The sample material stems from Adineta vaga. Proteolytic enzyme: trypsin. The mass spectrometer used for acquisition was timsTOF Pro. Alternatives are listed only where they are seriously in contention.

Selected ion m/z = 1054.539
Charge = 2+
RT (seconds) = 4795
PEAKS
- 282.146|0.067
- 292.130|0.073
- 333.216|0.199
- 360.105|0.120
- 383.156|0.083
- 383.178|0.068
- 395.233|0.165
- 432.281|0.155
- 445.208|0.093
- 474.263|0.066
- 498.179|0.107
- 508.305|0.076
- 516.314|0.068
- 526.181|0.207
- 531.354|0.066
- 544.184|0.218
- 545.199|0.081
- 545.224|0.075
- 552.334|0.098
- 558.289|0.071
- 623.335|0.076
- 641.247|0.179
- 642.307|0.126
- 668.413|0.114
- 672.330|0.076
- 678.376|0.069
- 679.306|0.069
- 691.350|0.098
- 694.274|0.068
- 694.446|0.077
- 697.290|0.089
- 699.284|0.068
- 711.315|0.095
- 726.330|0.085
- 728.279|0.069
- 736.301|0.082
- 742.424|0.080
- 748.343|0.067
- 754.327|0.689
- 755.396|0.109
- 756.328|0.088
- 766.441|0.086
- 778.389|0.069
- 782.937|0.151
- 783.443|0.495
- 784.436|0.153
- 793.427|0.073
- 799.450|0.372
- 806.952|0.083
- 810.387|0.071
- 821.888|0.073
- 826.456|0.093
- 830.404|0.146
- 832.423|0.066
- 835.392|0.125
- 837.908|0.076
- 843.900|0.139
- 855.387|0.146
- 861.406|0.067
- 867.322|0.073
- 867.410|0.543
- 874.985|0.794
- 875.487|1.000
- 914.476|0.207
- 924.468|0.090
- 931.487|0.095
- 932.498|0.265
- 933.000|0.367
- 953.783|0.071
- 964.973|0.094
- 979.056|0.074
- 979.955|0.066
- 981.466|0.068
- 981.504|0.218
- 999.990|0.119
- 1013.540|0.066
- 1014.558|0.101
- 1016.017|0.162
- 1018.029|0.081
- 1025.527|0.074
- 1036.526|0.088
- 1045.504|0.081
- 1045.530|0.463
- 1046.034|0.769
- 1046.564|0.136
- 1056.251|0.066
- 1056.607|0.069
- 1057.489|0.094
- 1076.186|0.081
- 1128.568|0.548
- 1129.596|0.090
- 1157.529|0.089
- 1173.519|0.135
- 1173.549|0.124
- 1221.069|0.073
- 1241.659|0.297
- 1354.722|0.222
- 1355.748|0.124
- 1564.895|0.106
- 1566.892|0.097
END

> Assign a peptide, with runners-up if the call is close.
* EDDPSPIILDVDMHVVSVK (99%)

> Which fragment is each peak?
333.216: y3; 432.281: y4; 531.354: y5; 668.413: y6; 799.450: y7; 914.476: y8; 1013.540: y9; 1128.568: y10; 1241.659: y11; 1354.722: y12; 1564.895: y14; 782.937: y14++; 826.456: y15++; 874.985: y16++; 932.498: y17++; 360.105: b3; 544.184: b5; 641.247: b6; 754.327: b7; 867.410: b8; 981.466: b18++; 981.504: y18-NH3++; 526.181: b5-H2O; 736.301: b7-H2O; 726.330: a7; 1045.530: p-H2O++; 1046.034: p-NH3++; 282.146: internal PSP; 875.487: y16++ isotope; 933.000: y17++ isotope

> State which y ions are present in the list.
y3, y4, y5, y6, y7, y8, y9, y10, y11, y12, y14, y15, y16 and y17.